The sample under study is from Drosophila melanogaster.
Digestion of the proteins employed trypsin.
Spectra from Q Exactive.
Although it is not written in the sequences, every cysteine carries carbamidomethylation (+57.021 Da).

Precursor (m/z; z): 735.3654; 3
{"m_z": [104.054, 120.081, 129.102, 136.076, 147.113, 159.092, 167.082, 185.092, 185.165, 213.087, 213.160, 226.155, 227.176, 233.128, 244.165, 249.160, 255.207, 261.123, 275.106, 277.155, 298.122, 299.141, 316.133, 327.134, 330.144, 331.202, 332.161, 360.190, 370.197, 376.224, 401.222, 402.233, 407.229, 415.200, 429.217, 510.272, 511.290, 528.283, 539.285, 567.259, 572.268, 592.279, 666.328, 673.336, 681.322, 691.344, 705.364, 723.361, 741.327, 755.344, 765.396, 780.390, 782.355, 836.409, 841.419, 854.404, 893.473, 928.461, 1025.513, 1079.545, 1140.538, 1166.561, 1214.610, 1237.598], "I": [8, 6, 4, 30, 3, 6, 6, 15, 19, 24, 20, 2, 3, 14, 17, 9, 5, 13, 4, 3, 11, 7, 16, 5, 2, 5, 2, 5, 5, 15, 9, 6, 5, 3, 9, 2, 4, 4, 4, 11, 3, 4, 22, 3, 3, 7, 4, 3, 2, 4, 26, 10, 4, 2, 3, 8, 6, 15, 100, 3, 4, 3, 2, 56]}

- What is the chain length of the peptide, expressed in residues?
  18 residues.

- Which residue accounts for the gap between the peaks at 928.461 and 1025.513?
  A residue mass of 97.053, that of proline (P), matches the observed gap of 97.052.

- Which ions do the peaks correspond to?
  147.113 y1 | 244.165 y2 | 407.229 y3 | 567.259 y4 | 666.328 y5 | 765.396 y6 | 928.461 y7 | 1025.513 y8 | 1140.538 y9 | 1237.598 y10 | 213.160 b2 | 376.224 b3 | 539.285 b4 | 854.404 b7 | 129.102 y1-H2O | 226.155 y2-H2O | 705.364 b6-H2O | 185.165 a2 | 511.290 a4 | 167.082 internal PS-H2O | 185.092 internal PS | 213.087 internal PD | 233.128 internal YP-CO | 249.160 internal IY-CO | 261.123 internal YP | 277.155 internal IY | 298.122 internal PSM-H2O | 299.141 internal YY-CO | 316.133 internal PSM | 327.134 internal YY | 332.161 internal SMI | 360.190 internal PYV | 429.217 internal PSMI | 572.268 internal PDPYV | 782.355 internal PYVVCY | 104.054 Imm-M | 136.076 Imm-Y

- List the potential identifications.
  1) VIYYPSMIPDPYVVCYPK (99%)

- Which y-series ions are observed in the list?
  y1, y2, y3, y4, y5, y6, y7, y8, y9 and y10.

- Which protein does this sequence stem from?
  Sperm protein (Mst98Ca, Q24403), residues 110 to 127; number of other genes with the same peptide: 1.

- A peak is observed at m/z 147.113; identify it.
  What appears at m/z 147.113 is y1, namely the last residue (K), charge 1+.

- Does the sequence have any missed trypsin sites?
  Zero.